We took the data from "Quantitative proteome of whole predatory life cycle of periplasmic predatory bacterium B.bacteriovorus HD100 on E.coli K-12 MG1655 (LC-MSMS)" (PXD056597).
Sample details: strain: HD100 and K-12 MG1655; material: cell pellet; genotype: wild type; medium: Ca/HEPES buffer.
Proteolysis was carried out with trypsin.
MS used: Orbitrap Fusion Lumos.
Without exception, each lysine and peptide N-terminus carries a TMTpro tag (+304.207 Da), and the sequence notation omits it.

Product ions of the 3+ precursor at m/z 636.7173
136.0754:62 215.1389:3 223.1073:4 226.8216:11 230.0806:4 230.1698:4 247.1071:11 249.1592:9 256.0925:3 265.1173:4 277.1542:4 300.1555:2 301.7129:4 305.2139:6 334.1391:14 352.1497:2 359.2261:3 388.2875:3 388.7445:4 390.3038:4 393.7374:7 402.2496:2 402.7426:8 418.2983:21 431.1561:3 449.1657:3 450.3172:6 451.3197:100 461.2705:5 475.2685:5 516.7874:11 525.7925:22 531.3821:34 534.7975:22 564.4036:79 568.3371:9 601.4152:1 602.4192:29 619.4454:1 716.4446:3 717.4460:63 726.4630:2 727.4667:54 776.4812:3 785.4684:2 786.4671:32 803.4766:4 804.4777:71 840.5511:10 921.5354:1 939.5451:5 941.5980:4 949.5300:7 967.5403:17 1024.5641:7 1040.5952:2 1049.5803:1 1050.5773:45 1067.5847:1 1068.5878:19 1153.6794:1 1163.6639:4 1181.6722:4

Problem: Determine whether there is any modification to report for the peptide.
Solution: No reportable modification.

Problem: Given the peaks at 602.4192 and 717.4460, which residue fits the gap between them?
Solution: The spacing comes out at 115.0268. That corresponds to aspartate (D), residue mass 115.0269.

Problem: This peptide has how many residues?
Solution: A total of 11 residues.

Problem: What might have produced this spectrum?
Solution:
* LLADSYTLYLK: confident, 99%

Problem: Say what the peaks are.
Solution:
mz,ion
451.32,y1
564.40,y2
804.48,b5
717.45,b4
136.08,imm Y
727.47,y3
1050.58,b7-H2O
531.38,b2
786.47,b5-H2O
602.42,b3
418.30,b1
1068.59,b7
967.54,b6
334.14,int SYT-H2O
247.11,int YT-H2O
840.55,y4
249.16,int LY-CO
949.53,b6-H2O
305.21,tag ion
939.55,a6
1181.67,b8
1163.66,b8-H2O
277.15,int LY
941.60,y5
265.12,int YT
390.30,a1
776.48,a5
215.14,int TL
352.15,int SYT
300.16,int LAD
1040.60,a7
1153.68,a8

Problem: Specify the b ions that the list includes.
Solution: b1, b2, b3, b4, b5, b6, b7 and b8.

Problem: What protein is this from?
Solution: Probable DNA-binding stress protein (Bd1236, Q6MNL2), residues 34 to 44.